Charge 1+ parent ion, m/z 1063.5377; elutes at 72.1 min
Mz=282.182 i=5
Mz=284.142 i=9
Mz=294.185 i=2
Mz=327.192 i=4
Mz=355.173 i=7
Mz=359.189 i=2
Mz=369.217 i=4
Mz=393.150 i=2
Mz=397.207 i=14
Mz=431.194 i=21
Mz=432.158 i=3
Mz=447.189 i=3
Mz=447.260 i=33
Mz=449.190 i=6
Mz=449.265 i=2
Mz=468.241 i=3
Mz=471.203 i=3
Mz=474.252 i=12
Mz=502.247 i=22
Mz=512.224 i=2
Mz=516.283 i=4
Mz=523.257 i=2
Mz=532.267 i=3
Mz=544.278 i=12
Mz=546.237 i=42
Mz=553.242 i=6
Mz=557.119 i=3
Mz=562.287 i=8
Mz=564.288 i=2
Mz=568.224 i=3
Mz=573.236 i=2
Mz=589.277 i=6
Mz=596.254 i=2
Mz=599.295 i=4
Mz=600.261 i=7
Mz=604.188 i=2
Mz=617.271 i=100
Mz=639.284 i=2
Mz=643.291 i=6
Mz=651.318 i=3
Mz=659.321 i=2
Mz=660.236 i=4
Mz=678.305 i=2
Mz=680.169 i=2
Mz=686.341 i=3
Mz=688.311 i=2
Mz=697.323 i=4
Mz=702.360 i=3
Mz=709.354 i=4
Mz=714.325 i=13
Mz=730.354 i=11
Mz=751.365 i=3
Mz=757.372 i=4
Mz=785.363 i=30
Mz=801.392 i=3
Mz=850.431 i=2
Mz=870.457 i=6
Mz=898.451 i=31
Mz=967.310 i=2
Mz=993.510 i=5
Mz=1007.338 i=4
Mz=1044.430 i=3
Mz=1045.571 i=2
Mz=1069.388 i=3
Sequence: APWFDPAIF, 0.99
Calculated monoisotopic mass: 1062.5175 Da | Cleavages seen: 6 of 8 | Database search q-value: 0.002 | From protein: GMP synthase [glutamine-hydrolyzing] (GMPS, P49915) | Observed mass: 1062.530 Da | Stretches of unproven order: A1-W3
Peak identities:
y4 447.260
y5 562.287
y6 709.354
b3 355.173
b4 502.247
b5 617.271
b6 714.325
b7 785.363
b8 898.451
y5-H2O 544.278
a4 474.252
a5 589.277
a7 757.372
a8 870.457
PAI internal 282.182
PW internal 284.142
DPAI internal 397.207
FDPA internal 431.194
PWFD internal 546.237
PWFDP internal 643.291

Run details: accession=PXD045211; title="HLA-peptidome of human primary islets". The sample derives from Homo sapiens. Sample details: material: pancreatic islets; clinical group: non-diabetic donor; treatment: none (untreated); extract: HLA class I-bound peptides (W6/32 immunoprecipitation). Protease treatment was omitted before the peptides were measured. Run on timsTOF SCP.